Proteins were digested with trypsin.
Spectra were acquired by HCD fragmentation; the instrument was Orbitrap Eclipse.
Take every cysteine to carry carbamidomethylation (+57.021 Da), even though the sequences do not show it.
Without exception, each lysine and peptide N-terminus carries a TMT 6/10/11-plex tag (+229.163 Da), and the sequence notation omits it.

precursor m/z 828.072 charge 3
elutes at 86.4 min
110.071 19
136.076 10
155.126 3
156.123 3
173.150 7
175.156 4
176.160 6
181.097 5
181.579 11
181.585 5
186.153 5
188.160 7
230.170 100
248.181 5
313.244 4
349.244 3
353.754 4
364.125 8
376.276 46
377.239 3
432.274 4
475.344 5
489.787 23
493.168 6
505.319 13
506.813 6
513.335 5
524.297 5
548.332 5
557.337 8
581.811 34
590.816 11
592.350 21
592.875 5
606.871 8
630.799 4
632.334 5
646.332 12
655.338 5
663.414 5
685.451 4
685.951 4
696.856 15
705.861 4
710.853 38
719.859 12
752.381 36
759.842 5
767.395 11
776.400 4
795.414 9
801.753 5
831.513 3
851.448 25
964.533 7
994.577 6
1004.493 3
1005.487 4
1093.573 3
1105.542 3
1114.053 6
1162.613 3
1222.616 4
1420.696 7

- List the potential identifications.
  FKEDS(ph)DEEIVCSEK
Assignment confidence: near certain, 99%

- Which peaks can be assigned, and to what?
  230.17: intact tag | 376.28: y1 | 710.85: b8-98^2 | 752.38: y4 | 581.81: b6-98^2 | 851.45: y5 | 489.79: b4^2 | 592.35: y3 | 505.32: y2 | 646.33: b7-98^2 | 767.40: b9-98^2 | 795.41: parent-98^3 | 1420.70: b8-98 | 964.53: y6 | 759.84: b8^2 | 524.30: b5-98^2 | 1222.62: y8 | 432.27: b3^2 | 630.80: b6^2 | 377.24: b1 | 1004.49: y13-98^2 | 1162.61: b6-98 | 349.24: a1 | 1093.57: y7

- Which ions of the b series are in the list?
  b1, b3, b4, b6 and b8.

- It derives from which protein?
  Ribosome quality control complex subunit 2 (PF3D7_1202600, A0A144A0J9), residues 1227 to 1240.

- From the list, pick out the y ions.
  y1, y2, y3, y4, y5, y6, y7 and y8.

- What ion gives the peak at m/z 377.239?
  The ion observed at m/z 377.239 is b1. It represents the first residue (F), charge 1+.